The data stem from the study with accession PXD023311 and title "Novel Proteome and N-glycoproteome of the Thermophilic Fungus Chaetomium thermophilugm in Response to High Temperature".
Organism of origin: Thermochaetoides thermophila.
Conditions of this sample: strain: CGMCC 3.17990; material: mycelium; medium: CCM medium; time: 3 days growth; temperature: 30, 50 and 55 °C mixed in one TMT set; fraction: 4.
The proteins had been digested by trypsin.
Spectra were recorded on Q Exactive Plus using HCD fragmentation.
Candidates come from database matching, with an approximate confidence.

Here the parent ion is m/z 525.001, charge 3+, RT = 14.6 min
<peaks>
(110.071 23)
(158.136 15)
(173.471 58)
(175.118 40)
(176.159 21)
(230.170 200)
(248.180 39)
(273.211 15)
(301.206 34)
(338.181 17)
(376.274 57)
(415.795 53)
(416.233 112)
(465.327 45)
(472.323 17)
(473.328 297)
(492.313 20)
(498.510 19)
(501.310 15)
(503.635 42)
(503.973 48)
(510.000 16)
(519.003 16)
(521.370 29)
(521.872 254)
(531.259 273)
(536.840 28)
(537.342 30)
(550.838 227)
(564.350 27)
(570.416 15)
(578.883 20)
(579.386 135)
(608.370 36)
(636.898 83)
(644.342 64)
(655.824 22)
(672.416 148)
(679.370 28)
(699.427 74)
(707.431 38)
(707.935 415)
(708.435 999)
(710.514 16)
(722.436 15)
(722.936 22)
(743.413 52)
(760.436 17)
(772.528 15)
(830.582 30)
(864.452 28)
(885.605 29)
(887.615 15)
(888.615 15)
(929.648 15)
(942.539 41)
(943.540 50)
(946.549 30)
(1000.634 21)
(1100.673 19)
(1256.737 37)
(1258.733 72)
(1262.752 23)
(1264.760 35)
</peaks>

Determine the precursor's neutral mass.
From (m/z − 1.00728) × 3 we get 1571.981 Da.

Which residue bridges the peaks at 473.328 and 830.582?
The gap equals 357.254 and corresponds to lysine (K) with a TMT 6/10/11-plex tag, which has a residue mass of 357.258.

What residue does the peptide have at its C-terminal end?
Lysine (K).

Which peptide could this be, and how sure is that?
(+229.16)-ADDIVK(+229.16)PK(+229.16) - 99%

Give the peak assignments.
230.170 [intact tag]; 273.211 [a1]; 301.206 [b1]; 376.274 [y1]; 415.795 [y3(2+)]; 416.233 [b2]; 465.327 [y4(2+)]; 473.328 [y2]; 519.003 [precursor-18(3+)]; 521.872 [y5(2+)]; 531.259 [b3]; 550.838 [b6(2+)]; 570.416 [int IVK(+229.16)]; 579.386 [y6(2+)]; 636.898 [y7(2+)]; 644.342 [b4]; 743.413 [b5]; 830.582 [y3]; 929.648 [y4]; 1100.673 [b6]

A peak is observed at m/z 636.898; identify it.
m/z 636.898: y7(2+), the last 7 residues (DDIVKPK), charge 2+.

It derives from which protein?
Multiprotein-bridging factor 1 (CTHT_0051400, G0SDD5, Chaetomium thermophilum), residues 71 to 78.

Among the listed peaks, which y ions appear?
y1, y2, y3, y4, y5, y6 and y7.